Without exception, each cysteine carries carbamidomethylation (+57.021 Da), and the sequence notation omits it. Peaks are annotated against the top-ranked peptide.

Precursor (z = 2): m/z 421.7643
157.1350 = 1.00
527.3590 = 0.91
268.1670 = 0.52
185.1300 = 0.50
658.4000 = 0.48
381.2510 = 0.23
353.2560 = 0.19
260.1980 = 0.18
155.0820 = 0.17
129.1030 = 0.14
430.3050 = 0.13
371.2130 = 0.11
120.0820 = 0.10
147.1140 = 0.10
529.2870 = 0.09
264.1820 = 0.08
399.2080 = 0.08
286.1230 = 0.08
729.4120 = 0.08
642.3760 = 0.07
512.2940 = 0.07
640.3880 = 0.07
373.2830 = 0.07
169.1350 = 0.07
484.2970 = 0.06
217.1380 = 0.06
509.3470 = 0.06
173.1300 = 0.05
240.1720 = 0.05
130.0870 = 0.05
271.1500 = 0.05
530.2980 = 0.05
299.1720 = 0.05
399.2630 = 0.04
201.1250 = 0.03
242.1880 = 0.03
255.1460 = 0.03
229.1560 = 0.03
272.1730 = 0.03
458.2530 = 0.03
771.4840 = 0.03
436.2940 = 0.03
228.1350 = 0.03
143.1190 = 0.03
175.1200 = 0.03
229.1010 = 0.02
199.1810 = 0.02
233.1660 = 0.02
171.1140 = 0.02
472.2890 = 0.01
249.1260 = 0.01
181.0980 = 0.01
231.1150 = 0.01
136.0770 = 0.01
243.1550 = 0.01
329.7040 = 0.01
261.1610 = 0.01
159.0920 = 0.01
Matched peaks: y1-H2O (129.1030), y1-NH3 (130.0870), int. GL-CO (143.1190), y1 (147.1140), int. PG (155.0820), a2 (157.1350), int. GL (171.1140), b2 (185.1300), int. MP (229.1010), y2-H2O (242.1880), y2 (260.1980), y5 2+ (264.1820), int. PGL (268.1670), int. MPG (286.1230), y6 2+ (329.7040), y3 (373.2830), int. PGLL (381.2510), int. LMPG (399.2080), y4 (430.3050), y5 (527.3590), y6 (658.4000), y7 (771.4840)
ID: ALMPGLLK
ID confidence: 0.99
Chemical formula: C39H71N9O9S
Precursor error: +5.3 ppm
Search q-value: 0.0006
Order taken from the database: none

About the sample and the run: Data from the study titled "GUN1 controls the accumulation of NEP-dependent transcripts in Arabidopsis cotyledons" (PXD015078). The sample derives from Arabidopsis thaliana. Conditions of this sample: strain: Col-0; genotype: wild type; material: seedlings (cotyledons); treatment: lincomycin; time: 6 days after sowing; extract: soluble protein fraction. Enzyme: trypsin. Which instrument? Q Exactive.